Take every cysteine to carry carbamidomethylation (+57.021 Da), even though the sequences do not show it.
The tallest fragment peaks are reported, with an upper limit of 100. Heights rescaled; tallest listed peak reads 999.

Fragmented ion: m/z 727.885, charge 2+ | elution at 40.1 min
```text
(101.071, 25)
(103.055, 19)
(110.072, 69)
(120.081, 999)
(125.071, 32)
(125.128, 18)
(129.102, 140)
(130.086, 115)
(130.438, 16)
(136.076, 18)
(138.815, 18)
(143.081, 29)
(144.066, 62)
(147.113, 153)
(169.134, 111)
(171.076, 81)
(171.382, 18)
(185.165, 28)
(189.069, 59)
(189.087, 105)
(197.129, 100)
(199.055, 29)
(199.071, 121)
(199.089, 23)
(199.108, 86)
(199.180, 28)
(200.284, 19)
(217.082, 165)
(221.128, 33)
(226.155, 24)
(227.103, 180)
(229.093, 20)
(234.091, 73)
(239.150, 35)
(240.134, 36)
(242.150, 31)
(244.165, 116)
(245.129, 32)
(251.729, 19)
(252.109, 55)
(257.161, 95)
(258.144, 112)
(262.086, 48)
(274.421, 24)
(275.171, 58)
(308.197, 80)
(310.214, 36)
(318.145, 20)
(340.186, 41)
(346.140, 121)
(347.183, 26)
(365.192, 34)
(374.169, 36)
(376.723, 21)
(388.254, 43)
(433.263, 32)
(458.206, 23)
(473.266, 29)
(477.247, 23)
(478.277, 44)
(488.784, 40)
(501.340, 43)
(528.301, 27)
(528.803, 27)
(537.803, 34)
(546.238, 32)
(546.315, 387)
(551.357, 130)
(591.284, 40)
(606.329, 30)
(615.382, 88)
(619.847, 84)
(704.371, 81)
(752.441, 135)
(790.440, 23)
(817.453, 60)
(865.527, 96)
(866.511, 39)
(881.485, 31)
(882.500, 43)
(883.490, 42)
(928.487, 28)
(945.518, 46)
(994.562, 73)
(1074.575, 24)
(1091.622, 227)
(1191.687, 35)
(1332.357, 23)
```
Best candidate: DTFPEIHNLLQK
Confidence: very strong
Mods: none
Molecular formula: C66H103N17O20
Monoisotopic mass: 1453.7565 Da
Backbone bonds with an ion: 10 of 11
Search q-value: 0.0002
Protein match: LOW QUALITY PROTEIN: complement C3 (LOC106586139, A0A1S3PMF1)
Residues: 307-318
Order taken from the database: D1-T2
Peak labels:
147.113 → y1
275.171 → y2
388.254 → y3
501.340 → y4
615.382 → y5
752.441 → y6
376.723 → y6++
865.527 → y7
433.263 → y7++
994.562 → y8
1091.622 → y9
546.315 → y9++
619.847 → y10++
217.082 → b2
129.102 → y1-H2O
130.086 → y1-NH3
257.161 → y2-H2O
258.144 → y2-NH3
488.784 → y8-H2O++
537.803 → y9-NH3++
199.071 → b2-H2O
346.140 → b3-H2O
189.087 → a2
199.108 → PE-CO internal
227.103 → PE internal
242.150 → LQ internal
245.129 → FP internal
252.109 → HN internal
340.186 → PEI internal
365.192 → IHN internal
374.169 → FPE internal
477.247 → PEIH internal
478.277 → IHNL internal
591.284 → PEIHN internal
704.371 → PEIHNL internal
101.071 → imm(Q)
110.072 → imm(H)
120.081 → imm(F)

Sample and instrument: Organism: Salmo salar. Conditions of this sample: material: blood serum. The peptides come from proteins digested with trypsin. Spectra were acquired by HCD fragmentation; the instrument was Q Exactive.